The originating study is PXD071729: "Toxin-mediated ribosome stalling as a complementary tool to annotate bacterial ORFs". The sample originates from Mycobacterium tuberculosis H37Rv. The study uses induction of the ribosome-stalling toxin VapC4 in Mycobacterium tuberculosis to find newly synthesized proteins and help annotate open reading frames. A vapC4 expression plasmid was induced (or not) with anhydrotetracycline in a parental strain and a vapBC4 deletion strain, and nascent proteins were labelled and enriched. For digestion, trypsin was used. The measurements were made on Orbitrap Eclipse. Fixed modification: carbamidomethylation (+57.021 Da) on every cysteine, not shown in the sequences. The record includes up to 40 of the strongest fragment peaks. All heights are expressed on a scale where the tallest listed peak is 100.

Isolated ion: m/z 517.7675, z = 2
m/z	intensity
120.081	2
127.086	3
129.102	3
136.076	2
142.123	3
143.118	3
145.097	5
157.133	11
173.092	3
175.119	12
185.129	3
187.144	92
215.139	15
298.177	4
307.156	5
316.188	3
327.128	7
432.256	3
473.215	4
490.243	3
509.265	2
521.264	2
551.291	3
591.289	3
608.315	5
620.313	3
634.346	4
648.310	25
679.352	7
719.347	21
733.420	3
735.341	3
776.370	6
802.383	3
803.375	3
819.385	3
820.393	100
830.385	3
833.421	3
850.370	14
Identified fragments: 175.119 y1 +R, 490.243 y3 +WE, 591.289 y4 +T, 648.310 y5 +G, 719.347 y6 +A, 820.393 y7 +T, 215.139 b2 +TI, 316.188 b3 +T, 473.215 y3-NH3, 802.383 y7-H2O, 803.375 y7-NH3, 298.177 b3-H2O, 187.144 a2, 145.097 internal-TA-CO, 173.092 internal-TA
Best candidate: TITAGTWER, probability 99%
Mods: none; Formula: C45H71N13O15; Monoisotopic mass: 1033.5193 Da; Precursor error: +1.1 ppm; Cleavages seen: 6 of 8; Organism: Mycobacterium tuberculosis; Precursor neutral mass: 1033.520 Da